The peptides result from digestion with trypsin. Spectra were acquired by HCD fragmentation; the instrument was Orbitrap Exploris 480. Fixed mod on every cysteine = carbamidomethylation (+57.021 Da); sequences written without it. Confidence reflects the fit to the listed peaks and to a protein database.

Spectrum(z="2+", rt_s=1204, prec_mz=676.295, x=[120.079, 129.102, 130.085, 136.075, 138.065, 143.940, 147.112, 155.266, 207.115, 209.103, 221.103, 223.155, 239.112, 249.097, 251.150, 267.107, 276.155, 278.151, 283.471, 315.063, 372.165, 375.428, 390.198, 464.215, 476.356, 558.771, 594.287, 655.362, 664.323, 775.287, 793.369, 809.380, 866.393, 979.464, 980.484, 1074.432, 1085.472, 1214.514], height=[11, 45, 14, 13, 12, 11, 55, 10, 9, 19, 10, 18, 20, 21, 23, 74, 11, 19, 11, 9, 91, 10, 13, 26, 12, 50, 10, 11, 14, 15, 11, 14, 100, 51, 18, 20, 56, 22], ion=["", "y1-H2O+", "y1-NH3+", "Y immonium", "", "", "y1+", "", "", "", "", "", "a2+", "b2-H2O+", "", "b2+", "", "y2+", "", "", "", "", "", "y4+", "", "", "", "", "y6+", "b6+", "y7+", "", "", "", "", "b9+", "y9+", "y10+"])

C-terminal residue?
It is lysine (K).

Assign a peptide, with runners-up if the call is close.
HEYEESIGEMK
ID confidence: 99%

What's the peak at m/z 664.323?
The ion y6+ accounts for m/z 664.323: the last 6 residues (SIGEMK), charge 1+.

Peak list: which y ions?
y1, y2, y4, y6, y7, y9 and y10.

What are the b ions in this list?
b2, b6 and b9.

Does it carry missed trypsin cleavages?
Zero.